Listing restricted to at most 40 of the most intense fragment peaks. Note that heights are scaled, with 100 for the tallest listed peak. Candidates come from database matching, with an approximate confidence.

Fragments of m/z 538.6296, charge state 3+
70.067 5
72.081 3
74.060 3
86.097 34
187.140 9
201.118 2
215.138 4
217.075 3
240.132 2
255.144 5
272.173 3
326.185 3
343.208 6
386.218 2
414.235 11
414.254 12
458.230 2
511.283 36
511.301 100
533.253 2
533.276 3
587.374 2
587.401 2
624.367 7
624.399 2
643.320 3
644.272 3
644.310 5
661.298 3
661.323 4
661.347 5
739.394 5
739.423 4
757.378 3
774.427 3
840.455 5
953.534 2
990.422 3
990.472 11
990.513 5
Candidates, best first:
  TLGNFQLTDIPAAPR, probability 99%
Mods: none
Formula: C72H116N20O22
Theoretical neutral mass: 1612.8573 Da
Precursor error: +6.0 ppm
Share of listed intensity explained: 74%
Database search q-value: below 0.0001
Organism: Limosilactobacillus reuteri
Labelled peaks: [(511.301, "y5"), (86.097, "imm(L/I)"), (414.254, "y4"), (990.472, "b9"), (187.140, "a2"), (624.367, "y6"), (343.208, "y3"), (255.144, "y2-NH3"), (70.067, "imm(P)"), (840.455, "y8"), (644.310, "b6-NH3"), (215.138, "b2"), (661.323, "b6"), (739.423, "y7"), (326.185, "y3-NH3"), (643.320, "b6-H2O"), (272.173, "y2"), (74.060, "a1"), (774.427, "b7"), (533.276, "b5"), (757.378, "b7-NH3"), (240.132, "PAA internal"), (458.230, "QLTD internal"), (953.534, "y9"), (386.218, "b4")]

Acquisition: The sample: organism: Lactobacillus reuteri; strain: ATCC 23272; material: cell pellet; time: 60 h growth; medium: MRS broth, anaerobic. The proteins underwent trypsin digestion. Tandem mass spectra were obtained on TripleTOF 5600.